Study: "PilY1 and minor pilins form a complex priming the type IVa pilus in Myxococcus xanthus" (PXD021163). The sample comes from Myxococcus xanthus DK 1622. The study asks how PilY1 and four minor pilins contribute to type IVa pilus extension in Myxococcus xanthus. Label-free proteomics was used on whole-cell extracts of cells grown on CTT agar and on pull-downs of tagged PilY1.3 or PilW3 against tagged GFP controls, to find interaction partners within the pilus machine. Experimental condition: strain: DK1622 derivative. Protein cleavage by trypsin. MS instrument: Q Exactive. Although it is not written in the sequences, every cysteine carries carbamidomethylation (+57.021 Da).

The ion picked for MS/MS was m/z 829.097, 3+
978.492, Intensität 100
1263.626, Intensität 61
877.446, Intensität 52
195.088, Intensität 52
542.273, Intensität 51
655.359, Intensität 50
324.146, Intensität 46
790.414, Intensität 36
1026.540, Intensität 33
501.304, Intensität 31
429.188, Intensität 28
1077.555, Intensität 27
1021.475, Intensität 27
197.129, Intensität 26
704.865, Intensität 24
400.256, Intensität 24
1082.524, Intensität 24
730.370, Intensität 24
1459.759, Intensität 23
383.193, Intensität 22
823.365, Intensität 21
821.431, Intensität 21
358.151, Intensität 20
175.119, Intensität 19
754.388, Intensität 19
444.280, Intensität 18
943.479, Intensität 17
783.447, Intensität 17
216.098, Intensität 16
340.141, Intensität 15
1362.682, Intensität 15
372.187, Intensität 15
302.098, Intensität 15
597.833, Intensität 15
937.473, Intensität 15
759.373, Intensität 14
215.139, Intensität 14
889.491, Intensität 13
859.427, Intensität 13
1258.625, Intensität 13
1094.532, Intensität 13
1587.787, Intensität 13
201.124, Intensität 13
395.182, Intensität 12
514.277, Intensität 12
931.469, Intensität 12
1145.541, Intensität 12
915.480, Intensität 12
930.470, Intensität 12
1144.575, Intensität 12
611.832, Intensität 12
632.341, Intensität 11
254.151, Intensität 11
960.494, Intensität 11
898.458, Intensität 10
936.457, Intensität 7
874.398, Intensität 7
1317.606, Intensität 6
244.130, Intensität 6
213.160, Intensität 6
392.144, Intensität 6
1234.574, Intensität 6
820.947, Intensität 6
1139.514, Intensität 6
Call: HGYAILKDGAPVGEVTSGTMGPTVK
Estimated probability: 99%
Calculated mass: 2484.2683 Da; Explained intensity: 66%; Source protein: Aminomethyltransferase (gcvT, Q1D7X4); Location: 297-321; Precursor neutral mass: 2484.269 Da; Order not fixed by the main ion series: H1-G2, G9-A10, G13-E14, G18-T19, P22-K25
Matched peaks: 195.088 [b2], 197.129 [internal-PV], 201.124 [internal-VT], 244.130 [internal-KD], 254.151 [internal-PVG], 340.141 [b3-H2O], 358.151 [b3], 372.187 [internal-KDGA], 383.193 [internal-PVGE], 429.188 [b4], 444.280 [y4], 501.304 [y5], 514.277 [a5], 542.273 [b5], 611.832 [b12++], 632.341 [y6], 655.359 [b6], 704.865 [b14++], 730.370 [y15++], 754.388 [b15++], 783.447 [b7], 790.414 [y8], 859.427 [y9-H2O], 877.446 [y9], 937.473 [b9-H2O], 960.494 [y10-H2O], 978.492 [y10], 1026.540 [b10], 1077.555 [y11], 1263.626 [y13], 1362.682 [y14], 1459.759 [y15], 1587.787 [y17]